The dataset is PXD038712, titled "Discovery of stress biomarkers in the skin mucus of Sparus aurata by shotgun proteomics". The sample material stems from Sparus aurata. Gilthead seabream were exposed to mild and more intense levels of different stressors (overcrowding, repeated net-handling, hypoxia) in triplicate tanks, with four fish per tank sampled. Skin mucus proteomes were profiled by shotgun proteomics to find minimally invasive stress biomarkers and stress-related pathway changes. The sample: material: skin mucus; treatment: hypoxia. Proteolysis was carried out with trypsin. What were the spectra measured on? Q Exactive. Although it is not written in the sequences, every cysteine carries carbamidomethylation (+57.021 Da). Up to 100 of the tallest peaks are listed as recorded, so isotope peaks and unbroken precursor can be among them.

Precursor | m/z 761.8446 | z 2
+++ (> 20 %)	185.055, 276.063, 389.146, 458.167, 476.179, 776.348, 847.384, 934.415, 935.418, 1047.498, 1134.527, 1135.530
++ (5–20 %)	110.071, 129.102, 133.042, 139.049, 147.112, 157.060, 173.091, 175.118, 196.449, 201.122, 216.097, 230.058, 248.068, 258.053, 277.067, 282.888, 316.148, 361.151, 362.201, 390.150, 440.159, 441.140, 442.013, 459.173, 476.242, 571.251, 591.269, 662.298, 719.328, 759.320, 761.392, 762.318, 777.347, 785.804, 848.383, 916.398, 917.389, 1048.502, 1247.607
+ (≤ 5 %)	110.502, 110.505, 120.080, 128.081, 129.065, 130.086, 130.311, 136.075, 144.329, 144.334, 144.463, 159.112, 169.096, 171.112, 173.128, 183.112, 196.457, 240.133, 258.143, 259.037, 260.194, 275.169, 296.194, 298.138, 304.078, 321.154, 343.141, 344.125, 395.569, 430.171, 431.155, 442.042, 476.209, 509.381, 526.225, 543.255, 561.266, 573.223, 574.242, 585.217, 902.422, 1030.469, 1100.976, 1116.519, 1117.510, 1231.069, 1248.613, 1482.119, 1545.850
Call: CDLSISAGQDNSQK
How sure: 99%
Modified residues: only the fixed ones; Elemental formula: C59H99N19O26S; Calculated monoisotopic mass: 1521.6729 Da; Error: +1.1 ppm; Intensity explained: 75%; Bonds covered: 12 of 13; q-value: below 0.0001
Fragment assignments: 129.07 AG internal, 129.10 y1-18, 130.09 y1-17, 133.04 a1, 147.11 y1, 173.13 LS-28 internal, 183.11 LS-18 internal, 201.12 LS internal, 216.10 SQ internal, 248.07 a2, 258.05 b2-18, 258.14 y2-17, 275.17 y2, 276.06 b2, 277.07 b2 M+1, 298.14 DLS-18 internal, 316.15 DLS internal, 361.15 a3, 362.20 y3, 389.15 b3, 390.15 b3 M+1, 458.17 b4-18, 459.17 b4-18 M+1, 476.18 b4, 476.24 y4, 571.25 b5-18, 574.24 y5-17, 591.27 y5, 719.33 y6, 759.32 y7-17, 776.35 y7, 777.35 y7 M+1, 847.38 y8, 848.38 y8 M+1, 916.40 y9-18, 917.39 y9-17, 934.42 y9, 935.42 y9 M+1, 1030.47 y10-17, 1047.50 y10, 1048.50 y10 M+1, 1116.52 y11-18, 1117.51 y11-17, 1134.53 y11, 1135.53 y11 M+1, 1247.61 y12, 1248.61 y12 M+1